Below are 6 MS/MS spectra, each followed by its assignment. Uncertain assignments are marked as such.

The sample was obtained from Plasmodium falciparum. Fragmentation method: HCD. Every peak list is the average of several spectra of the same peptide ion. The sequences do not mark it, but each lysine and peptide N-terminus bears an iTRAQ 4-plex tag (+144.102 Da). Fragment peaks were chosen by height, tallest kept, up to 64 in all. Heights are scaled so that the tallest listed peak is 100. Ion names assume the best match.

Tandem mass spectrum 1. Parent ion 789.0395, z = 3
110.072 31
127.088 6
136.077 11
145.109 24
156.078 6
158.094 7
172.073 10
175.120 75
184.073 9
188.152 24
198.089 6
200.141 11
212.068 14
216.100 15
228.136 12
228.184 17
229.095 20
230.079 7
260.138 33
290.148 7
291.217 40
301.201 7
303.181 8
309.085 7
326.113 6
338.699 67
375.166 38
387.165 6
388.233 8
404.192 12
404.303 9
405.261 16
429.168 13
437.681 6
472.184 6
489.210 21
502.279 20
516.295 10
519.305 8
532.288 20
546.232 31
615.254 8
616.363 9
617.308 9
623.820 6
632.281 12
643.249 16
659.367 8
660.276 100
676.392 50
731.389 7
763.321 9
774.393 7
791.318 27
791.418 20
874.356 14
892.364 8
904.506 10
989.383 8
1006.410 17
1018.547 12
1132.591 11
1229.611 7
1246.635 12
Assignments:
y1	175.120
y2	290.148
y3	404.192
y4	676.392
y4 2+	338.699
y5	791.418
y6	904.506
y7	1018.547
y8	1132.591
y9	1246.635
y9 2+	623.820
b1	260.138
b2	375.166
b3	489.210
b4	546.232
b5	660.276
b6	791.318
b7	892.364
b8	1006.410
y1-NH3	158.094
y3-NH3	387.165
y4-NH3	659.367
y5-NH3	774.393
y9-NH3	1229.611
b3-NH3	472.184
b5-NH3	643.249
b7-H2O	874.356
b8-NH3	989.383
a5	632.281
a6	763.321
internal NG	172.073
internal TN-H2O	198.089
internal NL-CO	200.141
internal TN	216.100
internal NL	228.136
internal NN	229.095
internal DN	230.079
internal DK	388.233
internal DKN	502.279
internal DKND	617.308
whole tag	145.109
Best candidate: DDNGNMTNLNNNIDKNDR (0.99)

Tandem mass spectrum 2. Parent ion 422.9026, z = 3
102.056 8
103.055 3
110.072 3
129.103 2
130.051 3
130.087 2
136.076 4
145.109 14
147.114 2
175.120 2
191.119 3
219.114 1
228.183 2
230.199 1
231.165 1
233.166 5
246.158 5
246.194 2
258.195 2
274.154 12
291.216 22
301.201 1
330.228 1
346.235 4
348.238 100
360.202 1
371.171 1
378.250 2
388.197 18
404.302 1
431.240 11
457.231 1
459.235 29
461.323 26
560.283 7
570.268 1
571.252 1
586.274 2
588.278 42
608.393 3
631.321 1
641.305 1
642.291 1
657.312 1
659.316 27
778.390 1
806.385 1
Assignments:
y1	291.216
y2	348.238
y3	461.323
y3 2+	231.165
y4	608.393
b1	274.154
b2	388.197
b3	459.235
b4	588.278
b5	659.316
b6	806.385
y2-H2O	330.228
b2-NH3	371.171
b4-H2O	570.268
b4-NH3	571.252
b5-H2O	641.305
b5-NH3	642.291
a1	246.158
a2	360.202
a3	431.240
a4	560.283
a5	631.321
a6	778.390
internal AF-CO	191.119
internal AF	219.114
imm(E)	102.056
whole tag	145.109
Best candidate: ENAEAFLGK (0.99)

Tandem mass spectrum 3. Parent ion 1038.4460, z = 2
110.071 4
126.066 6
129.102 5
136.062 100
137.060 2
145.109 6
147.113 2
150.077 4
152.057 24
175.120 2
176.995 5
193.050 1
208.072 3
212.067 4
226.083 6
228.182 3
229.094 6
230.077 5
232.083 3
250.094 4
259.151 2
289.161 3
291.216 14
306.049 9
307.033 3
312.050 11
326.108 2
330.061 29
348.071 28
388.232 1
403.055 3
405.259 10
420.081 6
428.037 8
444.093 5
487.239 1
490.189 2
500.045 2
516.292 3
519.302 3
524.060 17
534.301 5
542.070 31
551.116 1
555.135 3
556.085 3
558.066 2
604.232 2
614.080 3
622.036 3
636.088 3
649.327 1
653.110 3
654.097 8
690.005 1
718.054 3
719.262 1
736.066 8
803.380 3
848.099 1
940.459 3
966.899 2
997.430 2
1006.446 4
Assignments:
y1	291.216
y2	405.259
y3	534.301
y4	649.327
y2-NH3	388.232
y3-H2O	516.292
parent-CH4SO 2+	1006.446
whole tag	145.109
Best candidate: GMSSSQEM[Oxidation]NSNNDENK (0.55); alternatively GM[Oxidation]SSSQEMNSNNDENK (0.35)
These differ only in where the modification sits.

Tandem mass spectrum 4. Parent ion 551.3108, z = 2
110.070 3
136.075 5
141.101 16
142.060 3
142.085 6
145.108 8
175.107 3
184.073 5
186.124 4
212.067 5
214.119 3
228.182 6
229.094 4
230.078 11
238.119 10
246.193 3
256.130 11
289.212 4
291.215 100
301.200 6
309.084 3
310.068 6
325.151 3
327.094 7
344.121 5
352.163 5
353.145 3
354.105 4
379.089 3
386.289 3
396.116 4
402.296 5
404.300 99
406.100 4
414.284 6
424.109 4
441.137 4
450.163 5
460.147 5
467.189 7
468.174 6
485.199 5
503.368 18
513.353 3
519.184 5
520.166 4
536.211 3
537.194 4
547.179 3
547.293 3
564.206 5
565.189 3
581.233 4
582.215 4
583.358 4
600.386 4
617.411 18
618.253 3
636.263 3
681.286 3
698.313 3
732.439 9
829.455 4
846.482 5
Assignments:
y1	291.215
y2	404.300
y3	503.368
y4	617.411
y5	732.439
y6	846.482
y2-H2O	386.289
y4-NH3	600.386
y6-NH3	829.455
internal NV-CO	186.124
internal NV	214.119
internal ND	230.078
internal NDN	344.121
whole tag	145.108
Best candidate: E[Glu->pyro-Glu]NDNVIK (0.99)

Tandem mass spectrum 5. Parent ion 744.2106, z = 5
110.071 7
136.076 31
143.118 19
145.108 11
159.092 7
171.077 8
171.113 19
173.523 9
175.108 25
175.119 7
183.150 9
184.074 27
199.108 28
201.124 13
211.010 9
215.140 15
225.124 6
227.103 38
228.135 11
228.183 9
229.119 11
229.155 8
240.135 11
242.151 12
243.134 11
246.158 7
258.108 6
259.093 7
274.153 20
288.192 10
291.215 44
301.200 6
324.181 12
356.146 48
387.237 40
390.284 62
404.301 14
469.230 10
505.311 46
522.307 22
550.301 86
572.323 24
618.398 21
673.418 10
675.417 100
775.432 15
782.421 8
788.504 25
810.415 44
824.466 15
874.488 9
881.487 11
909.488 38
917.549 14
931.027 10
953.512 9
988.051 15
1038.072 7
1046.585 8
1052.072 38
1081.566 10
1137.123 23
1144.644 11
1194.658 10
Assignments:
y2	390.284
y3	505.311
y4	618.398
y5	675.417
y6	788.504
y7	917.549
y8	1046.585
y9 2+	572.323
b1	274.153
b2	387.237
b3	550.301
b5	810.415
b6	909.488
b16 2+	1052.072
b18 2+	1137.123
a1	246.158
a3	522.307
a5	782.421
a6	881.487
internal LG-CO	143.118
internal LG	171.113
internal PT	199.108
internal IS	201.124
internal TL	215.140
internal EL-H2O	225.124
internal PE	227.103
internal LN	228.135
internal LD	229.119
internal IQ	242.151
internal EL	243.134
internal QE	258.108
internal EE	259.093
internal PEE	356.146
internal PEEL	469.230
imm(Y)	136.076
whole tag	145.108
Best candidate: EIYPYVIQELRPTLNELGISTPEELGLDKV (0.99)

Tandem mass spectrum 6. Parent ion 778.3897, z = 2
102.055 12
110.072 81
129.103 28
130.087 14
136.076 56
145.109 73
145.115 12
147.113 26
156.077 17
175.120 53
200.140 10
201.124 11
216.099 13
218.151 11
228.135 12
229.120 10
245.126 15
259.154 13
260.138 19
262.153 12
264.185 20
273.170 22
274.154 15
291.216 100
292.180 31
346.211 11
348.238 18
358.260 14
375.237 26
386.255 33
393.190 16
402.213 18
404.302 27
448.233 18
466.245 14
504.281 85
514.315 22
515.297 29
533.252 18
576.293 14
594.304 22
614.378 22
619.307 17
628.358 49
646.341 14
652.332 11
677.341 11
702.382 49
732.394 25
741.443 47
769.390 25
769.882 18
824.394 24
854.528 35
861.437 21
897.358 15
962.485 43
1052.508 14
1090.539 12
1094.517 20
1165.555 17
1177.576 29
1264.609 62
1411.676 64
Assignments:
y1	175.120
y2	262.153
y3	375.237
y4	504.281
y5	619.307
y6	732.394
y7	861.437
y8	962.485
y9	1090.539
y10	1177.576
y11	1264.609
b1	292.180
b3	466.245
b4	594.304
b6	824.394
b8	1052.508
y2-NH3	245.126
b3-H2O	448.233
b4-H2O	576.293
b5-H2O	677.341
a1	264.185
parent-H2O 2+	769.390
parent-NH3 2+	769.882
imm(E)	102.055
whole tag	145.109
Best candidate: FSSQTEIDEISR (0.99)